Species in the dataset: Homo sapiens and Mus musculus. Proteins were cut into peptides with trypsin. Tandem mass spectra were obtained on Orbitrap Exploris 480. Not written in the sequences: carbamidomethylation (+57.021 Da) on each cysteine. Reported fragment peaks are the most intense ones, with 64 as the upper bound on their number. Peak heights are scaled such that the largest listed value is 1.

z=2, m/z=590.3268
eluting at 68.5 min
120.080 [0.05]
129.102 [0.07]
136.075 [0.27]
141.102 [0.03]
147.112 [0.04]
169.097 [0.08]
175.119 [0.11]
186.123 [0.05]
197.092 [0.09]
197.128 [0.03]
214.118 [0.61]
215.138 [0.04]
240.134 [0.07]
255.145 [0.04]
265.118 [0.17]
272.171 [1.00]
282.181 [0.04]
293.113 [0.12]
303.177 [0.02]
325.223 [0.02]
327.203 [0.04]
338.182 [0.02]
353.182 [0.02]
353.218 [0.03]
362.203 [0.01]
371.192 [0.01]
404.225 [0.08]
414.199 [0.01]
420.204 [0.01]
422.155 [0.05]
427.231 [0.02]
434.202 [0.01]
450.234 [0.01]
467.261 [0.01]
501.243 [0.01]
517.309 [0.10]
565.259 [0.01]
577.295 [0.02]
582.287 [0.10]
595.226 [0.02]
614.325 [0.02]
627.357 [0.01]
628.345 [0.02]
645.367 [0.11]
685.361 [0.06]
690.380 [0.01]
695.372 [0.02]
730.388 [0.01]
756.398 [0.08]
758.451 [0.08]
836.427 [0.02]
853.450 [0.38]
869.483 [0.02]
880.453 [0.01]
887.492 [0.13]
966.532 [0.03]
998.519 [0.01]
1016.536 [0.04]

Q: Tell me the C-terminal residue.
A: Arginine, i.e. R.

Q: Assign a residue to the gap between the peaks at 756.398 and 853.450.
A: Gap of 97.052 observed, consistent with residue mass 97.053 for proline (P).

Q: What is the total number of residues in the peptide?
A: Number of residues: 11.

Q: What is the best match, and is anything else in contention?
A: VNLPAALNDPR (confident, 99%)

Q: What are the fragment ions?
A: {"141.10": "int. PA-CO", "169.10": "int. PA", "175.12": "y1", "186.12": "a2", "197.09": "b2-NH3", "214.12": "b2", "240.13": "int. PAA", "255.15": "y2-NH3", "272.17": "y2", "282.18": "int. LPA", "327.20": "b3", "353.22": "int. LPAA", "414.20": "int. ALND", "427.23": "y8++", "467.26": "int. PAALN", "501.24": "y4", "582.29": "int. PAALND", "614.33": "y5", "685.36": "y6", "756.40": "y7", "836.43": "y8-NH3", "853.45": "y8", "966.53": "y9"}
Likely co-fragmented peptide: YEELQITAGR/2 at m/z 590.30, with b2 293.11, y3 303.18, y4 404.23, b3 422.16, y5 517.31, y6 645.37, y7 758.45, y8 887.49, y9 1016.54